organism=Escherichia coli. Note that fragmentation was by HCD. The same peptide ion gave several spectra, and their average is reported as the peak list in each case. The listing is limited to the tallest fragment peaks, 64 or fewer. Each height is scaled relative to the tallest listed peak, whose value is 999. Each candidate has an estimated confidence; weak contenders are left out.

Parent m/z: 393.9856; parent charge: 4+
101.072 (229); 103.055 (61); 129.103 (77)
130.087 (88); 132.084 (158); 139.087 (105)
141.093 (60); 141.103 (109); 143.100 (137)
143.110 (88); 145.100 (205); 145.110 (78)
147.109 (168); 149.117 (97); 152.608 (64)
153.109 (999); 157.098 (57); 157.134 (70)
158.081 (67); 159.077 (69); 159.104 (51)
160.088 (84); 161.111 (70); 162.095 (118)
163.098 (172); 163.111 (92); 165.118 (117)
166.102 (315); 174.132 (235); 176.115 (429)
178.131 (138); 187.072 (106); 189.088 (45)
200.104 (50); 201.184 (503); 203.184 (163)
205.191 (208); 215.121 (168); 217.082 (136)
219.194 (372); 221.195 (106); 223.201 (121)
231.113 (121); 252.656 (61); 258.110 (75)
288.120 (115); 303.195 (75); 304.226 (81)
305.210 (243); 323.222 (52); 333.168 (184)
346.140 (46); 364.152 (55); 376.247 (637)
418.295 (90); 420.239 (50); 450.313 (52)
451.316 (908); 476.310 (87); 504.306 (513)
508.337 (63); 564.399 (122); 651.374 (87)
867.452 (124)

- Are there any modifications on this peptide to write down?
  Yes. Modification(s): an iTRAQ 8-plex tag on the N-terminus and an iTRAQ 8-plex tag on K9.

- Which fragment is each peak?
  [(451.316, "y1 +K[+304.2054]"), (564.399, "y2 +I"), (376.247, "b1 +[+304.2054]-A"), (504.306, "b2 +Q"), (651.374, "b3 +F"), (867.452, "b5 +TD"), (476.310, "a2"), (258.110, "internal DAA"), (288.120, "internal TDA"), (346.140, "internal FTD-H2O"), (364.152, "internal FTD"), (101.072, "imm. Q"), (305.210, "tag ion")]

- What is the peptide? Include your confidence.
    [+304.2054]-AQFTDAAIK[+304.2054] - very high, 99%

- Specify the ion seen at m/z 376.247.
  It is b1 at m/z 376.247: the first residue (A), charge 1+.

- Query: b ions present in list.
  b1, b2, b3 and b5.

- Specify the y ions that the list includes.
  y1 and y2.

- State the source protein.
  Superoxide dismutase [Fe] (sodB, P0AGD3), residues 109 to 117.